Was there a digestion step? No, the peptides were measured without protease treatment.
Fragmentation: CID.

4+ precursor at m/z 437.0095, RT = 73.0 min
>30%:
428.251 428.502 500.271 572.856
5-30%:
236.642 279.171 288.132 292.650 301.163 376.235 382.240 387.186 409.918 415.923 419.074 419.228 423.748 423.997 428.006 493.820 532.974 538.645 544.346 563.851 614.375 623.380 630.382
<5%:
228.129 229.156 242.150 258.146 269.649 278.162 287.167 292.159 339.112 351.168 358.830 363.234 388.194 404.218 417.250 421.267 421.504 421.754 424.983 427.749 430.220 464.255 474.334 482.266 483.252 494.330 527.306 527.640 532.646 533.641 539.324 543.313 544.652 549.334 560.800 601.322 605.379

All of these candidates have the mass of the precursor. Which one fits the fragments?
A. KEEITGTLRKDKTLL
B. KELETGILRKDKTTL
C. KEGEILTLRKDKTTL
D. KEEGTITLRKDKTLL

Select A (KEEITGTLRKDKTLL).

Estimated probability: 0.99
Assigned peaks:
- y_10^2, 572.856
- b_4, 500.271
- y_11^3, 415.923
- y_11^2, 623.380
- y_10-H2O^2, 563.851
- y_11-H2O^2, 614.375
- y_9^2, 544.346
- b_3, 387.186
- b_5^2, 301.163
- y_10^3, 382.240
- b_14^3, 538.645
- y_8^2, 493.820
- b_5-NH3^2, 292.650
- b_5-H2O^2, 292.159
- b_4-H2O, 482.266
- b_5, 601.322
- y_4, 474.334
- y_4-NH3^2, 229.156
- y_9^3, 363.234
- b_2, 258.146